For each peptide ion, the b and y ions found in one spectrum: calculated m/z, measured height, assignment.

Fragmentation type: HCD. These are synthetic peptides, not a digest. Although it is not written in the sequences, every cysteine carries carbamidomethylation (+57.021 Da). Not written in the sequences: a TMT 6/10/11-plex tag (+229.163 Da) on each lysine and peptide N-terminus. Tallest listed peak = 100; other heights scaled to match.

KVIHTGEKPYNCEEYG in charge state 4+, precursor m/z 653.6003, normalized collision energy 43
239.103	57	y2
294.218	31	b1²⁺
312.885	6	b4³⁺
343.752	73	b2²⁺
346.567	5	b5³⁺
365.574	8	b6³⁺
400.294	100	b3²⁺
408.589	14	b7³⁺
468.823	83	b4²⁺
519.347	19	b5²⁺
527.675	90	b8³⁺
547.858	15	b6²⁺
560.025	6	b9³⁺
587.428	35	b1
612.379	34	b7²⁺
614.380	21	b10³⁺
652.394	35	b11³⁺
686.497	25	b2
705.738	3	b12³⁺
748.752	6	b13³⁺
791.008	8	b8²⁺
799.581	22	b3
936.639	6	b4
978.088	2	b11²⁺
1223.751	3	b7

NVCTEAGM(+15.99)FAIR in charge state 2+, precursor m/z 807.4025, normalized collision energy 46
175.119	81	y1
288.203	8	y2
344.213	100	b1
359.240	11	y3
443.282	43	b2
506.309	17	y4
603.312	34	b3
704.360	21	b4
833.402	33	b5
904.440	14	b6
961.461	31	b7
1108.496	3	b8

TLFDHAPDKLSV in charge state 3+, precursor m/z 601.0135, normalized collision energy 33
205.118	2	y2
331.218	1	b1
422.232	100	b5²⁺
444.274	23	y6²⁺
457.750	42	b6²⁺
479.792	6	y7²⁺
548.322	4	y8²⁺
563.790	2	b8²⁺
591.370	4	b3
675.460	7	y4
706.397	50	b4
790.487	3	y5
843.456	9	b5
887.540	53	y6
914.493	6	b6
958.577	6	y7

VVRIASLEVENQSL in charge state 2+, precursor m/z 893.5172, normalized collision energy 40
132.102	12	y1
219.134	9	y2
329.239	15	b1
484.826	11	b7²⁺
549.348	100	b8²⁺
584.408	10	b3
598.882	27	b9²⁺
663.403	49	b10²⁺
697.492	2	b4
720.425	28	b11²⁺
768.529	2	b5
784.454	5	b12²⁺
855.561	6	b6
968.645	7	b7
1097.688	46	b8
1196.756	5	b9
1325.799	11	b10
1439.842	8	b11

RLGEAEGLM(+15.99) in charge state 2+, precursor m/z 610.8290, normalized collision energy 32
166.053	79	y1
279.137	11	y2
336.159	9	y3
343.213	14	b4²⁺
378.732	6	b5²⁺
386.271	11	b1
443.253	62	b6²⁺
471.764	59	b7²⁺
528.306	100	b8²⁺
685.419	11	b4
756.457	5	b5
885.499	16	b6
942.521	31	b7
1055.605	25	b8

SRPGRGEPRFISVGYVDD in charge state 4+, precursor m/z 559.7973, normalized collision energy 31
134.045	16	y1
249.072	31	y2
323.852	1	b7³⁺
348.140	2	y3
485.275	5	b7²⁺
556.988	3	b13³⁺
575.995	48	b14³⁺
630.350	100	b15³⁺
663.372	33	b16³⁺
701.715	23	b17³⁺
863.489	4	b14²⁺
945.021	7	b15²⁺

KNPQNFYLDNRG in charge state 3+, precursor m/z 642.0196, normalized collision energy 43
232.140	4	y2
294.218	11	b1²⁺
346.183	100	y3
351.239	29	b2²⁺
399.766	6	b3²⁺
461.210	6	y4
463.795	22	b4²⁺
520.816	35	b5²⁺
574.294	5	y5
587.428	7	b1
594.351	10	b6²⁺
675.882	2	b7²⁺
701.471	7	b2
737.358	6	y6
789.938	2	b9²⁺
884.426	5	y7
998.469	5	y8
1040.625	1	b5
1126.528	1	y9
1223.580	5	y10
1337.623	2	y11

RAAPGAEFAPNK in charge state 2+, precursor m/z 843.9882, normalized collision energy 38
376.276	31	y1
386.271	26	b1
441.753	4	b7²⁺
457.308	9	b2
490.319	5	y2
515.288	7	b8²⁺
528.346	17	b3
550.806	7	b9²⁺
587.371	100	y3
658.409	22	y4
682.420	2	b5
753.457	4	b6
805.477	16	y5
882.500	20	b7
934.520	5	y6
1005.557	3	y7
1029.568	10	b8
1062.578	3	y8
1100.605	16	b9
1159.631	21	y9
1197.658	2	b10
1230.668	6	y10
1301.705	8	y11
1311.701	11	b11

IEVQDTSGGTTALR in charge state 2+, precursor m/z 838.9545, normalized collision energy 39
175.119	70	y1
288.203	8	y2
343.254	55	b1
359.240	10	y3
460.288	7	y4
472.297	100	b2
561.336	3	y5
571.365	33	b3
618.357	5	y6
675.378	9	y7
699.424	20	b4
762.410	11	y8
814.451	43	b5
863.458	65	y9
915.498	8	b6
978.485	11	y10
1002.531	7	b7
1059.552	6	b8
1106.544	13	y11
1116.573	6	b9
1205.612	14	y12
1217.621	2	b10
1318.669	2	b11
1334.655	14	y13
1502.790	4	b13

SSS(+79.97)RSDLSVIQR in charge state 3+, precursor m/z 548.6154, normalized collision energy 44
175.119	100	y1
301.685	2	y5²⁺
303.178	14	y2
317.202	22	b1
404.234	7	b2
416.262	22	y3
515.330	20	y4
537.307	7	y9²⁺
602.362	49	y5
715.446	39	y6
830.473	9	y7
917.505	12	y8